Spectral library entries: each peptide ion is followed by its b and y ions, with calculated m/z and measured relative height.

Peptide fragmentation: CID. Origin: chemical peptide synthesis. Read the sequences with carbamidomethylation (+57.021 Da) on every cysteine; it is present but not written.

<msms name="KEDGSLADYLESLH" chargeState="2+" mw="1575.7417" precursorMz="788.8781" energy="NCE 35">
<mz>258.145 269.161 351.177 356.193 373.172 408.690 430.193 438.709 474.227 485.235 490.222 517.225 530.769 546.764 574.285 598.320 602.796 611.285 630.309 654.801 660.309 701.346 711.343 724.831 761.383 816.373 876.410 947.447 979.437 1060.531 1092.521 1147.563 1204.584 1221.563 1308.595 1319.611 1421.679 1448.654</mz>
<intensity>3.0 8.0 1.0 15.0 15.0 2.0 3.0 3.0 2.0 13.0 4.0 12.0 3.0 2.0 4.0 20.0 5.0 7.0 19.0 4.0 3.0 22.0 51.0 15.0 71.0 43.0 32.0 41.0 18.0 22.0 20.0 8.0 41.0 33.0 19.0 25.0 100.0 15.0</intensity>
<ann>"b2" "y2" "b7^2+" "y3" "b3" "b8^2+" "b4" "y7^2+" "y8^2+" "y4" "b9^2+" "b5" "y9^2+" "b10^2+" "y10^2+" "y5" "y11^2+" "b11^2+" "b6" "b12^2+" "y12^2+" "b7" "b13^2+" "y13^2+" "y6" "b8" "y7" "y8" "b9" "y9" "b10" "y10" "y11" "b11" "b12" "y12" "b13" "y13"</ann>
</msms>

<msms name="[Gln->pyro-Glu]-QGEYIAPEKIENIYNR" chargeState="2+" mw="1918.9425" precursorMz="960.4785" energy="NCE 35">
<mz>298.103 452.225 461.167 525.291 565.309 574.251 638.338 645.288 673.857 679.352 730.399 808.395 811.930 876.452 904.963 921.479 1049.574 1112.562 1178.616 1241.605 1275.669 1346.706 1355.648 1459.790 1468.732 1745.838</mz>
<intensity>2.0 6.0 27.0 4.0 3.0 14.0 23.0 5.0 21.0 15.0 5.0 20.0 16.0 2.0 2.0 23.0 15.0 5.0 4.0 5.0 100.0 36.0 2.0 2.0 1.0 1.0</intensity>
<ann>"b3" "y3" "b4" "y8^2+" "y4" "b5" "y10^2+" "b6" "y11^2+" "y5" "y12^2+" "y6" "y13^2+" "y14^2+" "y15^2+" "y7" "y8" "b10" "y9" "b11" "y10" "y11" "b12" "y12" "b13" "b15"</ann>
</msms>

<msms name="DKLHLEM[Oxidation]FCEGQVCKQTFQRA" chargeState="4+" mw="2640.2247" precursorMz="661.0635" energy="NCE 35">
<mz>244.129 246.156 247.640 261.145 295.150 304.182 311.669 344.172 346.843 357.213 368.703 374.215 375.698 379.866 397.516 422.552 439.746 440.530 441.559 442.221 459.537 484.574 494.272 502.223 515.755 519.761 521.283 535.246 537.917 569.295 586.940 588.590 595.770 607.356 622.331 631.288 633.325 635.952 673.974 678.966 688.802 707.657 716.661 726.357 736.399 750.389 752.832 756.680 762.347 799.366 800.042 802.366 806.372 842.740 851.400 878.484 879.906 882.381 883.434 946.429 953.424 1010.458 1017.945 1030.503 1038.515 1074.487 1134.516 1137.583 1190.533</mz>
<intensity>4.3 4.3 2.2 2.2 2.2 2.2 3.3 3.3 3.3 9.8 8.7 9.8 3.3 3.3 2.2 3.3 5.4 6.5 3.3 13.0 3.3 9.8 27.2 14.1 18.5 20.7 28.3 4.3 14.1 30.4 25.0 15.2 31.5 38.0 65.2 22.8 41.3 29.3 8.7 6.5 8.7 9.8 58.7 100.0 15.2 42.4 20.7 10.9 45.7 9.8 60.9 22.8 93.5 6.5 15.2 16.3 38.0 19.6 27.2 19.6 23.9 2.2 4.3 7.6 9.8 6.5 2.2 4.3 1.1</intensity>
<ann>"b2" "y2" "b4^2+" "y4^2+" "b7^3+" "b5^2+" "y5^2+" "b8^3+" "y8^3+" "b3" "b6^2+" "y3" "y6^2+" "y9^3+" "b9^3+" "y10^3+" "y7^2+" "b10^3+" "y11^3+" "b7^2+" "b11^3+" "y12^3+" "b4" "b12^3+" "b8^2+" "y8^2+" "y4" "b13^3+" "y13^3+" "y9^2+" "y14^3+" "b14^3+" "b9^2+" "b5" "y5" "b15^3+" "y10^2+" "y15^3+" "b16^3+" "y16^3+" "b11^2+" "b17^3+" "y17^3+" "y12^2+" "b6" "y6" "b12^2+" "b18^3+" "y18^3+" "b19^3+" "y19^3+" "b13^2+" "y13^2+" "y20^3+" "b20^3+" "y7" "y14^2+" "b14^2+" "b7" "b15^2+" "y15^2+" "b16^2+" "y16^2+" "b8" "y8" "y17^2+" "b18^2+" "y9" "b9"</ann>
</msms>

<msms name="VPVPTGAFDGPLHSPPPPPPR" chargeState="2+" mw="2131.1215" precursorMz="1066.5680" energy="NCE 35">
<mz>369.224 466.277 494.297 551.319 563.330 596.335 622.356 624.846 644.838 660.383 682.359 688.354 755.894 757.436 769.424 785.407 791.412 819.923 833.933 844.468 870.447 882.459 884.451 918.973 930.986 941.473 968.507 979.512 981.526 1017.034 1038.526 1094.611 1151.609 1191.663 1248.685 1288.668 1363.712 1375.700 1472.753 1510.780 1569.806 1581.817 1638.839 1666.859 1739.886 1836.939 1958.017</mz>
<intensity>2.0 3.0 1.0 1.0 12.0 1.0 4.0 3.0 2.0 13.0 1.0 3.0 4.0 94.0 4.0 6.0 3.0 4.0 3.0 42.0 2.0 5.0 66.0 100.0 3.0 2.0 11.0 5.0 24.0 15.0 6.0 3.0 5.0 11.0 98.0 20.0 8.0 55.0 5.0 6.0 2.0 2.0 2.0 3.0 2.0 3.0 2.0</intensity>
<ann>"y3" "y4" "b5" "b6" "y5" "y11^2+" "b7" "y12^2+" "b13^2+" "y6" "y13^2+" "b14^2+" "y14^2+" "y7" "b8" "b16^2+" "y15^2+" "y16^2+" "b17^2+" "y8" "y17^2+" "b18^2+" "b9" "y18^2+" "b19^2+" "b10" "y19^2+" "b20^2+" "y9" "y20^2+" "b11" "y10" "b12" "y11" "y12" "b13" "y13" "b14" "b15" "y14" "b16" "y15" "y16" "b17" "y17" "y18" "b20"</ann>
</msms>

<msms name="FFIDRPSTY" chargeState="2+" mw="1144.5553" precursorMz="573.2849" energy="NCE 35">
<mz>182.081 283.129 295.144 408.228 426.217 467.214 482.748 499.751 523.255 623.315 679.356 738.342 851.426 863.441 964.489 998.494</mz>
<intensity>2.0 3.0 38.0 7.0 3.0 17.0 10.0 2.0 5.0 8.0 23.0 36.0 100.0 4.0 10.0 3.0</intensity>
<ann>"y1" "y2" "b2" "b3" "y7^2+" "y4" "b8^2+" "y8^2+" "b4" "y5" "b5" "y6" "y7" "b7" "b8" "y8"</ann>
</msms>

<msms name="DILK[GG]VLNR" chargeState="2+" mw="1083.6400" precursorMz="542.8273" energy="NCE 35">
<mz>175.119 229.118 289.162 342.202 372.230 402.246 428.772 455.771 485.314 501.314 584.340 683.409 743.452 796.493 856.536 910.536</mz>
<intensity>5.0 19.0 40.0 15.0 9.0 35.0 100.0 13.0 33.0 58.0 19.0 16.0 41.0 30.0 20.0 9.0</intensity>
<ann>"y1" "b2" "y2" "b3" "y5^2+" "y3" "y6^2+" "b7^2+" "y7^2+" "y4" "b4" "b5" "y5" "b6" "y6" "b7"</ann>
</msms>

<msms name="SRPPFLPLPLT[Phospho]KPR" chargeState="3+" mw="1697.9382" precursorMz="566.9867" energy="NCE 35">
<mz>171.100 175.119 200.637 244.140 272.172 293.161 341.193 347.686 349.703 396.212 398.229 400.267 438.246 452.754 454.771 501.281 503.298 557.823 559.840 581.281 585.314 631.357 650.347 679.883 694.365 698.398 714.394 728.410 762.921 791.418 795.451 806.460 904.502 908.535 1001.554 1005.588</mz>
<intensity>1.0 2.0 3.0 10.0 11.0 1.0 4.0 64.0 20.0 92.0 77.0 19.0 4.0 27.0 89.0 100.0 20.0 44.0 4.0 4.0 27.0 3.0 4.0 19.0 25.0 89.0 5.0 18.0 5.0 89.0 7.0 4.0 9.0 52.0 15.0 8.0</intensity>
<ann>"b3^2+" "y1" "y3^2+" "b2" "y2" "b5^2+" "b3" "y5^2+" "b6^2+" "y6^2+" "b7^2+" "y3" "b4" "y7^2+" "b8^2+" "y8^2+" "b9^2+" "y9^2+" "b10^2+" "y4" "b5" "y10^2+" "b11^2+" "y11^2+" "y5" "b6" "b12^2+" "y12^2+" "b13^2+" "y6" "b7" "y13^2+" "y7" "b8" "y8" "b9"</ann>
</msms>

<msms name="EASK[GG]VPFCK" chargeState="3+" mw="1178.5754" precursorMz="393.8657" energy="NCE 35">
<mz>276.136 307.143 315.166 325.670 363.693 446.739 454.212 490.255 551.265 629.325</mz>
<intensity>88.0 12.0 10.0 2.0 1.0 5.0 3.0 3.0 100.0 4.0</intensity>
<ann>"y4^2+" "y2" "b5^2+" "y5^2+" "b6^2+" "y6^2+" "y3" "y7^2+" "y4" "b5"</ann>
</msms>

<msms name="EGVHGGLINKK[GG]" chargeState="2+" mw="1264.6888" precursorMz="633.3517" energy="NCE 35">
<mz>261.156 389.251 423.199 480.220 490.785 503.294 537.242 540.320 568.830 616.378 650.326 729.462 763.410 786.483 843.505 877.453 980.564</mz>
<intensity>1.0 9.0 16.0 8.0 100.0 23.0 2.0 11.0 42.0 23.0 7.0 6.0 13.0 19.0 64.0 6.0 6.0</intensity>
<ann>"y1" "y2" "b4" "b5" "y8^2+" "y3" "b6" "y9^2+" "y10^2+" "y4" "b7" "y5" "b8" "y6" "y7" "b9" "y8"</ann>
</msms>

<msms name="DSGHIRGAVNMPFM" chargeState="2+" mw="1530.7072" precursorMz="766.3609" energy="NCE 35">
<mz>297.127 394.180 397.147 504.254 510.231 525.220 569.775 618.301 636.821 639.263 665.331 666.332 691.835 708.847 723.353 738.331 794.390 866.390 893.459 1007.502 1022.491 1135.575 1138.542</mz>
<intensity>5.0 46.0 4.0 13.0 4.0 12.0 17.0 26.0 2.0 4.0 3.0 7.0 55.0 12.0 2.0 5.0 10.0 3.0 25.0 20.0 9.0 5.0 100.0</intensity>
<ann>"y2" "y3" "b4" "b10^2+" "b5" "y4" "b11^2+" "b12^2+" "y11^2+" "y5" "y12^2+" "b6" "b13^2+" "y13^2+" "b7" "y6" "b8" "y8" "b9" "b10" "y9" "y10" "b11"</ann>
</msms>

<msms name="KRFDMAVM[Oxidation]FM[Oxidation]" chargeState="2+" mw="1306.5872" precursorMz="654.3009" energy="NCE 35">
<mz>285.203 313.122 375.192 424.726 432.272 460.157 498.244 547.299 559.225 571.778 590.253 630.263 678.339 749.376 761.303 848.445 995.480 1023.398 1142.549 1179.500</mz>
<intensity>3.0 60.0 3.0 3.0 5.0 56.0 18.0 63.0 18.0 44.0 44.0 14.0 19.0 30.0 32.0 100.0 66.0 3.0 23.0 5.0</intensity>
<ann>"b2" "y2" "b6^2+" "b7^2+" "b3" "y3" "b8^2+" "b4" "y4" "b9^2+" "y9^2+" "y5" "b5" "b6" "y6" "b7" "b8" "y8" "b9" "y9"</ann>
</msms>

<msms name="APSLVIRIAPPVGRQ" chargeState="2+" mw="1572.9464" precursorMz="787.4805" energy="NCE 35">
<mz>360.199 369.213 468.282 497.301 509.824 553.843 556.320 558.350 581.366 603.378 607.885 636.395 653.373 659.919 703.436 714.446 724.410 737.467 751.962 837.494 850.551 921.588 993.595 1018.641 1214.762 1271.783</mz>
<intensity>2.3 4.6 4.6 1.1 2.3 3.4 3.4 2.3 3.4 2.3 2.3 34.5 47.1 2.3 6.9 49.4 100.0 16.1 4.6 25.3 13.8 73.6 1.1 4.6 10.3 5.7</intensity>
<ann>"y3" "b4" "b5" "y9^2+" "b10^2+" "y10^2+" "y5" "b11^2+" "b6" "y11^2+" "b12^2+" "b13^2+" "y6" "y12^2+" "y13^2+" "b14^2+" "y7" "b7" "y14^2+" "y8" "b8" "b9" "y9" "b10" "b12" "b13"</ann>
</msms>